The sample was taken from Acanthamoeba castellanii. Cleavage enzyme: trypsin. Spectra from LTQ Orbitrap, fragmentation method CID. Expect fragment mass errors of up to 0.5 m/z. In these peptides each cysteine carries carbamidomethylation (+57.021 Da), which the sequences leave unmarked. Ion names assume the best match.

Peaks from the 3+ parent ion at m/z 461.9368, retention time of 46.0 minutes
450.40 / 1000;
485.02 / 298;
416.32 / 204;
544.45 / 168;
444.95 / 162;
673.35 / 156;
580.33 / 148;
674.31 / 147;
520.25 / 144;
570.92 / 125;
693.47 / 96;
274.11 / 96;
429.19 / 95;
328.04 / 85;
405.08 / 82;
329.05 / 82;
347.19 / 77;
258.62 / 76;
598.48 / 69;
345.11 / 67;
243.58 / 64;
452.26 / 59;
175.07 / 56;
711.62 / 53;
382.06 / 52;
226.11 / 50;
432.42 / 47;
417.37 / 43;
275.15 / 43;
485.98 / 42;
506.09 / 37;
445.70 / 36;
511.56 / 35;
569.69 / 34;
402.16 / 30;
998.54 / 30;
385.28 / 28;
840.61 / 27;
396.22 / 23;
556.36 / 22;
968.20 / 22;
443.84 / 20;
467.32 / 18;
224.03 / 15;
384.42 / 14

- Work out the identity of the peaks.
  175.07 y1 +R, 274.11 y2 +V, 345.11 y3 +A, 416.32 y4 +A, 544.45 y5 +Q, 673.35 y6 +E, 450.40 y8++ +II, 570.92 y11++ +AGI, 598.48 b7, 711.62 b8 +I, 840.61 b9 +E, 520.25 b11++ +QA, 226.11 b3-H2O, 580.33 b7-H2O, 693.47 b8-H2O, 347.19 b8-H2O++, 485.02 b10++ or b6, 417.37 y4 isotope

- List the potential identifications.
  ATAAGIIIEQAAVR
Certainty: 99%